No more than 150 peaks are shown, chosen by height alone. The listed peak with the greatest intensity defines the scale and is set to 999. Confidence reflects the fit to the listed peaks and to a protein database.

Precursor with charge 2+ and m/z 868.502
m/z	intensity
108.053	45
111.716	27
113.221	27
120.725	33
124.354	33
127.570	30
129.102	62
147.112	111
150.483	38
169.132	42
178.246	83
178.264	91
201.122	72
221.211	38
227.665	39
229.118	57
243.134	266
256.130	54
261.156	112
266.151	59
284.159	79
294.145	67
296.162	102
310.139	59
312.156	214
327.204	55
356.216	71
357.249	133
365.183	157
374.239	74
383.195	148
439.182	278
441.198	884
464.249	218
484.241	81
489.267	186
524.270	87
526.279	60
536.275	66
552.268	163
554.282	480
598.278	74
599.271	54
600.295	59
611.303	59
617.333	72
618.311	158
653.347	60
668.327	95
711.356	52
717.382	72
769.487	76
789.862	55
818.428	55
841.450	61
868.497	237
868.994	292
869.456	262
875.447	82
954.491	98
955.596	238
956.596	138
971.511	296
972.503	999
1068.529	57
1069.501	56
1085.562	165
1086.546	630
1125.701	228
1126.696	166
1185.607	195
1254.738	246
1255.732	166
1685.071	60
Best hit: (pyro)-QIASVEGISVNLGKPIK - 99%
PTMs: cyclisation to pyroglutamate on the N-terminus
Molecular formula: C78H134N20O24
Calculated monoisotopic mass: 1734.9880 Da
Cleavages seen: 9 of 16
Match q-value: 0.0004
Annotation:
129.102: y1-H2O
147.112: y1
296.162: b3
357.249: y3
365.183: b4-H2O
383.195: b4
464.249: b5-H2O
611.303: b6
668.327: b7
769.487: y7
868.497: precursor++
868.994: precursor++ 13C
955.596: y9
956.596: y9 13C
1125.701: y11
1126.696: y11 13C
1254.738: y12
1255.732: y12 13C

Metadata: Sample details: organism: Saccharomyces cerevisiae. For digestion, trypsin was used. Fragmentation was carried out by HCD.